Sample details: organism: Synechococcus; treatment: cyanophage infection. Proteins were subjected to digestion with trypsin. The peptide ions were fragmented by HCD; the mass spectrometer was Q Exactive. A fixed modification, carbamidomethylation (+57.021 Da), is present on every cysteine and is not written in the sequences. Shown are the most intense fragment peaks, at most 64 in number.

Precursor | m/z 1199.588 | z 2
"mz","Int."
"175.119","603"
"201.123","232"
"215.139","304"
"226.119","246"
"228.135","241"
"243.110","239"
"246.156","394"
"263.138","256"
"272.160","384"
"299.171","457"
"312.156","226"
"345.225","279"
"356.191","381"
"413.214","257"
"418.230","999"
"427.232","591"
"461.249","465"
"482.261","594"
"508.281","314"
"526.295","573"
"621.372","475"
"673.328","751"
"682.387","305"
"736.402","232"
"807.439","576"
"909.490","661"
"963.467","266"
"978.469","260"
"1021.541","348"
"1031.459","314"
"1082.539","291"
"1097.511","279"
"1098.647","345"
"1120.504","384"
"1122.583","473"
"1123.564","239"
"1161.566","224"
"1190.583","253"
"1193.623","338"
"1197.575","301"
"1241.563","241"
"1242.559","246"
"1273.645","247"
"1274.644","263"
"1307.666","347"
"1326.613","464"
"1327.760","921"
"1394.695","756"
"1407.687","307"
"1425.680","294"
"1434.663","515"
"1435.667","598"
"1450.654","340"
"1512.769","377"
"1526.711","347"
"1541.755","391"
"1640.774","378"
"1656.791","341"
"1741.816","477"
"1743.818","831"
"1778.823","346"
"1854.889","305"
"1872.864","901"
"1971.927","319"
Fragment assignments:
175.119  y1+
228.135  b2+
246.156  y2+
299.171  internal-QAV
345.225  y3+
356.191  b3+
413.214  internal-NQAV
427.232  b4+
508.281  b5-H2O+
526.295  b5+
621.372  y5+
736.402  y6+
807.439  y7+
1021.541  y9+
1122.583  y10+
1190.583  precursor-H2O++
1193.623  y11+
1307.666  y12+
1394.695  y13+
1541.755  y14+
1656.791  y15+
1743.818  y16+
1872.864  y17+
1971.927  y18+
Interpretation: LNQAVESDFSNATDVADYLVAR
Conf.: 99%
PTMs: none
Calculated mass: 2397.1448 Da
Bond coverage: 18 of 21
Observed mass: 2397.161 Da
Residues whose order the peaks leave open: L1-N2, D14-V15, Y18-L19